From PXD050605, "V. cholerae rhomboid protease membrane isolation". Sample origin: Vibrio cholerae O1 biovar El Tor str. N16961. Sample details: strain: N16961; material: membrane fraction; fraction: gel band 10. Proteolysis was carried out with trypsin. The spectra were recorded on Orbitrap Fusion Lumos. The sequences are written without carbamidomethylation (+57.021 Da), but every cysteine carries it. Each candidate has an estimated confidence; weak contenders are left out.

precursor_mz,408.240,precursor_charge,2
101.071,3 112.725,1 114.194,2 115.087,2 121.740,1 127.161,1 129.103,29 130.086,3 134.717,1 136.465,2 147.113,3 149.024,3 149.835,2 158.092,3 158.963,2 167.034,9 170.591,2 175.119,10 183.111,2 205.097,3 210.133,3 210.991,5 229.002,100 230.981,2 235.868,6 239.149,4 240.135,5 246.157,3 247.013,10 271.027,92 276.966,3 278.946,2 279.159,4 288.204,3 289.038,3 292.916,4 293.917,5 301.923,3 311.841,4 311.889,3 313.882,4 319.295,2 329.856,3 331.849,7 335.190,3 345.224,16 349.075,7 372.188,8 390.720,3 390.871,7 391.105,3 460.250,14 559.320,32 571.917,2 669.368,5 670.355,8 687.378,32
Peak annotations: {"175.119": "y1", "246.157": "y2", "345.224": "y3", "460.250": "y4", "559.320": "y5", "687.378": "y6", "158.092": "y1-NH3", "669.368": "y6-H2O", "670.355": "y6-NH3", "335.190": "y6-H2O++", "239.149": "b2-H2O", "240.135": "b2-NH3", "101.071": "Imm-Q"}
Top hit: KQVDVAR, 99%
Modified residues: none | Elemental formula: C34H62N12O11 | Monoisotopic mass: 814.4661 Da | Bonds covered: 6 of 6 | Taxon: Vibrio cholerae | Residues the ladder does not order: none